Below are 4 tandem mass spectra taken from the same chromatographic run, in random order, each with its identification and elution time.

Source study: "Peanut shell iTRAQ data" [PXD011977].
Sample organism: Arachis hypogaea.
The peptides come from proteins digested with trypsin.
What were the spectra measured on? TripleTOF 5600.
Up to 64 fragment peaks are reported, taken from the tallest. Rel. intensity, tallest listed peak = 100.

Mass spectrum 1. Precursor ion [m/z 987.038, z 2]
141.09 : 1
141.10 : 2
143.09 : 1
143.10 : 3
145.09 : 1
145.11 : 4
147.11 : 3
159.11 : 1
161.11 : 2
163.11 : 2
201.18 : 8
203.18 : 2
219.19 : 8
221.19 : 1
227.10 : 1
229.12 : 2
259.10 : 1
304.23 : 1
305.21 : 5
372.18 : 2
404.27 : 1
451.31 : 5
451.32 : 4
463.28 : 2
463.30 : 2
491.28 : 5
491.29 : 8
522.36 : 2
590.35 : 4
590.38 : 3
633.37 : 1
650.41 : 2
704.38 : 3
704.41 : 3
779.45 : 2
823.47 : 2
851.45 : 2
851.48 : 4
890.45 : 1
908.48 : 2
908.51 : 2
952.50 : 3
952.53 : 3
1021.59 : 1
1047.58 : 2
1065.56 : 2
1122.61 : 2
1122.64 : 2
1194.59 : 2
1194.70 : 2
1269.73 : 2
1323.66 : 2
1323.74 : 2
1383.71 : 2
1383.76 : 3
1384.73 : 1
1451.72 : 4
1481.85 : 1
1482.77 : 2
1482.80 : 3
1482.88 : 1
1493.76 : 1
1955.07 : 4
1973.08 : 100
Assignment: [+304.2054]-WVNFTLEEQAK[+304.2054], probability 99%
Marked peaks:
451.32 → y1
522.36 → y2
650.41 → y3
779.45 → y4
908.51 → y5
1021.59 → y6
1122.64 → y7
1269.73 → y8
1383.76 → y9
1482.80 → y10
491.29 → b1
590.35 → b2
704.41 → b3
851.48 → b4
952.53 → b5
1047.58 → b6-H2O
463.30 → a1
Retention time: 32.0 min

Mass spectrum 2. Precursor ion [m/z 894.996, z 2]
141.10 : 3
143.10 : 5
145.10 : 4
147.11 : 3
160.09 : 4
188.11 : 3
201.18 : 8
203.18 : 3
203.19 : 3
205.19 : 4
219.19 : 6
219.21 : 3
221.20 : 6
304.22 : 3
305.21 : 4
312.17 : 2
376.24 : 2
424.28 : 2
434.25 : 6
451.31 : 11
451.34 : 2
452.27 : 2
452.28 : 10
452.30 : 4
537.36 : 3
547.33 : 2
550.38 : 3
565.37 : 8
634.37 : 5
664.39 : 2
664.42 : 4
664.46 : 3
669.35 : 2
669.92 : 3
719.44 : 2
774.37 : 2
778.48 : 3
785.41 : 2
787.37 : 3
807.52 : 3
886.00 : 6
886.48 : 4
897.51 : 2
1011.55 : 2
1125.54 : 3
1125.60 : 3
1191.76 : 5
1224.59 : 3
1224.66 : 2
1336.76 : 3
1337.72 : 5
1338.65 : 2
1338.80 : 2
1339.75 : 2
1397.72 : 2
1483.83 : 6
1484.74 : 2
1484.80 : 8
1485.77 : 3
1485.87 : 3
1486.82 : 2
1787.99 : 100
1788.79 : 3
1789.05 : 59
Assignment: [+304.2054]-FIVNDTMNVK[+304.2054], probability 99%
Marked peaks:
451.31 → y1
550.38 → y2
664.42 → y3
1011.55 → y6
1224.66 → y8
1337.72 → y9
452.28 → b1
565.37 → b2
778.48 → b4
1125.60 → b7
424.28 → a1
886.00 → p-H2O(2+)
886.48 → p-NH3(2+)
Retention time: 23.4 min

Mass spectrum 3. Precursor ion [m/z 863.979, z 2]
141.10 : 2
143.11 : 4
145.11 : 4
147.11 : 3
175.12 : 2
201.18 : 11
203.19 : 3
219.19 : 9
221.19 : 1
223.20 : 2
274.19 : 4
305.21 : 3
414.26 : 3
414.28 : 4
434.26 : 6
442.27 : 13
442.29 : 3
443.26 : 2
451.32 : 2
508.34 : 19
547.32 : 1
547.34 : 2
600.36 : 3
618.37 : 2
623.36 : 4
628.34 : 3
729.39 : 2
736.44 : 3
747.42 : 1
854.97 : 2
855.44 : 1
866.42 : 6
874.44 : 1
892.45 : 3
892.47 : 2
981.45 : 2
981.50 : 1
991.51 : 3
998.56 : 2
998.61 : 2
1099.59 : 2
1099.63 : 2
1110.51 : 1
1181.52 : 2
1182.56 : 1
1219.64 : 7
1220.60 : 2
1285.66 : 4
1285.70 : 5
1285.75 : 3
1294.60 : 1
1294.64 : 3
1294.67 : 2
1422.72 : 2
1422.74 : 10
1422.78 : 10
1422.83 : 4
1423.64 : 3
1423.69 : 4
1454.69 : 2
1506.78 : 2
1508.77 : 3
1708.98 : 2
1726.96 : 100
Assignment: [+304.2054]-HWTYVIDGK[+304.2054], probability 99%
Marked peaks:
451.32 → y1
508.34 → y2
623.36 → y3
736.44 → y4
1099.63 → y7
1285.70 → y8
442.27 → b1
628.34 → b2
729.39 → b3
892.47 → b4
1219.64 → b7
874.44 → b4-H2O
414.28 → a1
600.36 → a2
1726.96 → p
305.21 → cleaved tag
Retention time: 17.7 min

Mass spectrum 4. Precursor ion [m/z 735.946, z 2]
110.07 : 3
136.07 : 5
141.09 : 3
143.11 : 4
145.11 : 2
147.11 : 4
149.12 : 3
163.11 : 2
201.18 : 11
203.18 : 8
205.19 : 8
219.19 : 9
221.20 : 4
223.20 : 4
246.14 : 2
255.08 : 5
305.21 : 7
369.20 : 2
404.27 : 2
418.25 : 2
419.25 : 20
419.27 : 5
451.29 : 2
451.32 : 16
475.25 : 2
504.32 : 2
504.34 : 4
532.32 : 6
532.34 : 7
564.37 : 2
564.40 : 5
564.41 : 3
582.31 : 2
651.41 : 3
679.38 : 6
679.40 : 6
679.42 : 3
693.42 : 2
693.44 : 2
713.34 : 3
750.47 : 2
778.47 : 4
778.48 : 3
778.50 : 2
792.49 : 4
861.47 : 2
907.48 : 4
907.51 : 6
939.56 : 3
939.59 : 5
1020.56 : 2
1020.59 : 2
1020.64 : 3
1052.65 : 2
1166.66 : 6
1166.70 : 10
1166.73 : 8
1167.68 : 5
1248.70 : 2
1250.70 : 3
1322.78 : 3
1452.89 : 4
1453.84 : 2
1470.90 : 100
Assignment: [+304.2054]-NIFVELK[+304.2054], probability 99%
Marked peaks:
451.32 → y1
564.40 → y2
693.44 → y3
939.59 → y5
1052.65 → y6
419.25 → b1
532.34 → b2
679.40 → b3
778.48 → b4
907.51 → b5
1020.59 → b6
504.34 → a2
651.41 → a3
1470.90 → p
305.21 → cleaved tag
Retention time: 27.6 min